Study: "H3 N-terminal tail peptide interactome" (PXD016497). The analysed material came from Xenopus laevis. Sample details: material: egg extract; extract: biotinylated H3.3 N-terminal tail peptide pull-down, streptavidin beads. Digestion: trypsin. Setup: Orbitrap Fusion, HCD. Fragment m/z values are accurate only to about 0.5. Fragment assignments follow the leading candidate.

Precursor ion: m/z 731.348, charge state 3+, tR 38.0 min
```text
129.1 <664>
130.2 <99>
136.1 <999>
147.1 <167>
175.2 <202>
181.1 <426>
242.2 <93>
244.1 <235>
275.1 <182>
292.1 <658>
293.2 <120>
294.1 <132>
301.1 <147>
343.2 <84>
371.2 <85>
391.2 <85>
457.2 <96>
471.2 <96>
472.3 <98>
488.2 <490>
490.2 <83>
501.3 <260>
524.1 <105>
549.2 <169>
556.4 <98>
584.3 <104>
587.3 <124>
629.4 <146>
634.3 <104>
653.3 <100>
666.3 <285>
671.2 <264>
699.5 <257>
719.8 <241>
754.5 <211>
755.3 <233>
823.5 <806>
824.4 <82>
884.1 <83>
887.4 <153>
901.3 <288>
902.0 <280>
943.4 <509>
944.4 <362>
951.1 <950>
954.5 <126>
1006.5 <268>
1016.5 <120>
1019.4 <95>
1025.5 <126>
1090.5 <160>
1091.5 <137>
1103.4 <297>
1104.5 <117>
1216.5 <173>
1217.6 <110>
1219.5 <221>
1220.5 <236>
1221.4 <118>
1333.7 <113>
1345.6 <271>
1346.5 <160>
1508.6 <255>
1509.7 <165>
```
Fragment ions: 175.2 is y1, 501.3 is y3, 629.4 is y4, 887.4 is y6, 1016.5 is y7, 1103.4 is y8, 1216.5 is y9, 1345.6 is y10, 1508.6 is y11, 755.3 is y11++, 823.5 is y12++, 901.3 is y14++, 951.1 is y15++, 292.1 is b2, 391.2 is b3, 488.2 is b8++, 653.3 is b11++, 275.1 is b2-NH3, 666.3 is b6-H2O, 136.1 is imm Y, 1104.5 is y8 isotope, 1217.6 is y9 isotope, 1346.5 is y10 isotope, 1509.7 is y11 isotope
Putative peptide: YQVGVHYELSEEEKYYR
Estimated confidence: 99%
Alternative assignments: none found
Formula: C100H142N24O32 | Calculated mass: 2191.0222 Da | Explained intensity: 51% | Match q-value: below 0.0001 | Precursor neutral mass: 2191.022 Da